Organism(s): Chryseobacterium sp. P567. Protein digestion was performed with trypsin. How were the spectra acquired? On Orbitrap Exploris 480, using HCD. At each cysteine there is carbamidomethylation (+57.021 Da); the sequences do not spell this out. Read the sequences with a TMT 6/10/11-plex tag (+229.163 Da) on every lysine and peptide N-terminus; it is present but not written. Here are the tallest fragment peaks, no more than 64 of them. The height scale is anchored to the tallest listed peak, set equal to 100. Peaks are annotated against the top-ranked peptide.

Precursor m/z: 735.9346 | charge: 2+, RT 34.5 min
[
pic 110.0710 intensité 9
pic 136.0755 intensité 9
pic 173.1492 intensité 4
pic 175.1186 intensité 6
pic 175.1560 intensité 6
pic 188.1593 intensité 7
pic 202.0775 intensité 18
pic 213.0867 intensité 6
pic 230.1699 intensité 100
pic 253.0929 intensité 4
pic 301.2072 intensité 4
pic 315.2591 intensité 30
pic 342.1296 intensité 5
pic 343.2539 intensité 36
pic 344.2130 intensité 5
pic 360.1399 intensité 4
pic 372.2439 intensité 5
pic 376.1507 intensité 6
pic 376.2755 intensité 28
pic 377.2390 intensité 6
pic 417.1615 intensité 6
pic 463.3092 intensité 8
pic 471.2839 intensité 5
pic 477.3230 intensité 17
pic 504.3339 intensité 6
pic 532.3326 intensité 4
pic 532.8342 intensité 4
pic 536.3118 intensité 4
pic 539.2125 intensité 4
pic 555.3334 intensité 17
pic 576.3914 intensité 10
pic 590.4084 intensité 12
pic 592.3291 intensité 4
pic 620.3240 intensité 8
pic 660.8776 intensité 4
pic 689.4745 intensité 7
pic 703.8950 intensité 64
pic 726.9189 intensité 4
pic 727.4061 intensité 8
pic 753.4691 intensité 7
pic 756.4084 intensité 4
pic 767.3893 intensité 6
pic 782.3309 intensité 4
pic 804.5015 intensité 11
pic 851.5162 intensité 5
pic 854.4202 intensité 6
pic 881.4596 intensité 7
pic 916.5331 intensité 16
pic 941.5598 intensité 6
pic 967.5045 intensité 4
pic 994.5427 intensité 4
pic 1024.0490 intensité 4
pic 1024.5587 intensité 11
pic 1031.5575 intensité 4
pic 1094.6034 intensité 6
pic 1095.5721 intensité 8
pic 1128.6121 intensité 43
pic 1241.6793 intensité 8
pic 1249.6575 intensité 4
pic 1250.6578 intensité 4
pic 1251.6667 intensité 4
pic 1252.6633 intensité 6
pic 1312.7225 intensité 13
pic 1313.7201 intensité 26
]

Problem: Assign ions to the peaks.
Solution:
136.0755: Y immonium
230.1699: intact tag
315.2591: a_1
343.2539: b_1
376.1507: int(PDY)
376.2755: y_1
377.2390: y_4++
477.3230: y_2
539.2125: int(PDYY)
555.3334: b_3
590.4084: y_3
753.4691: y_4
881.4596: b_5
916.5331: y_5
994.5427: b_6
1031.5575: y_6
1128.6121: y_7

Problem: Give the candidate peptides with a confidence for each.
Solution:
- LPDYYITK: near certain, 99%

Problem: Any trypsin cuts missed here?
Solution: Missed cleavages: none.